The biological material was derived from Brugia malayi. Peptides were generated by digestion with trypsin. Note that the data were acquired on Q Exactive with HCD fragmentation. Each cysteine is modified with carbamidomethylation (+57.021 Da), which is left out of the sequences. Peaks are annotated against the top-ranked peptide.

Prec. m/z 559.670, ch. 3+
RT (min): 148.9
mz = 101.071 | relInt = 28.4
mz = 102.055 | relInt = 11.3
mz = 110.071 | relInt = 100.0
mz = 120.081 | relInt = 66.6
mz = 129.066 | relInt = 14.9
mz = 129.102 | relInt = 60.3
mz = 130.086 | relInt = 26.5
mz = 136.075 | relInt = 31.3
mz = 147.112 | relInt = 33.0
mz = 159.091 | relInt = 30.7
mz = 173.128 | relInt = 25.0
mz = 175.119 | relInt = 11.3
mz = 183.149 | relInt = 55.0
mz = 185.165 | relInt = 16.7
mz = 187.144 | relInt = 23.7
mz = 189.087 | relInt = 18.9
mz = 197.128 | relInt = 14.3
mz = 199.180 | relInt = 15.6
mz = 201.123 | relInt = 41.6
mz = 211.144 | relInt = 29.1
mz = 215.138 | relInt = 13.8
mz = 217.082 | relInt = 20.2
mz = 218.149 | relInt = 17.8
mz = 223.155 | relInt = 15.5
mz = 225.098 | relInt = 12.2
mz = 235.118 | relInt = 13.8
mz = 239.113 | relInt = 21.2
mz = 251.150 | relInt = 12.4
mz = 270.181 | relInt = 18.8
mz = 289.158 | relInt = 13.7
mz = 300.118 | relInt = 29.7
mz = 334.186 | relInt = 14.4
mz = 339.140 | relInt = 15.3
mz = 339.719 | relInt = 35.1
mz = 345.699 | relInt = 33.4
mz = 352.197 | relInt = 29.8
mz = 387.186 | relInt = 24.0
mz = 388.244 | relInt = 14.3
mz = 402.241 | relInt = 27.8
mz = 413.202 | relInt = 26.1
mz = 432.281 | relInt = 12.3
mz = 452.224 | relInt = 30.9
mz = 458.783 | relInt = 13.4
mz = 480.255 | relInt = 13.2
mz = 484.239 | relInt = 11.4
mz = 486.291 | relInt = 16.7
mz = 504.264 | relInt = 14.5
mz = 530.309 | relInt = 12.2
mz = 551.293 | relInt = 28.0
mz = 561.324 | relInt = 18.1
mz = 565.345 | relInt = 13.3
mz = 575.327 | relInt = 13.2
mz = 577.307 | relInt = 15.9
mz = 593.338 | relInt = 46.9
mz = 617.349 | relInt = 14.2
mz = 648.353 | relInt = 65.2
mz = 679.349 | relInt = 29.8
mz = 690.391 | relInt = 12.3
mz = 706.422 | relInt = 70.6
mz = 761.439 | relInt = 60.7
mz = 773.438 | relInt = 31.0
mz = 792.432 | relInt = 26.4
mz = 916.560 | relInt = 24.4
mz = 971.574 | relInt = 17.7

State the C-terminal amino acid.
It is lysine (K).

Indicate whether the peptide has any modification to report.
No.

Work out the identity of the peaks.
147.112 y1; 218.149 y2; 432.281 y4; 561.324 y5; 648.353 y6; 761.439 y7; 971.574 y9; 486.291 y9++; 129.066 b2; 480.255 b5; 593.338 b6; 706.422 b7; 402.241 b8++; 916.560 b9; 458.783 b9++; 129.102 y1-H2O; 130.086 y1-NH3; 201.123 y2-NH3; 575.327 b6-H2O; 101.071 a2; 565.345 a6; 334.186 internal LTH-H2O; 352.197 internal LTH; 102.055 imm. E; 110.071 imm. H

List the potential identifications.
GALTHLIPILSETLAK (confidence 99%)

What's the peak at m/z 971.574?
The peak at m/z 971.574 belongs to y9, i.e. the last 9 residues (PILSETLAK), charge 1+.

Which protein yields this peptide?
BMA-IMB-1 (bma-imb-1, A0A0I9R3H1), residues 319 to 334.

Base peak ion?
m/z 110.071 represents imm. H, namely the immonium ion of histidine.

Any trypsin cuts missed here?
None present.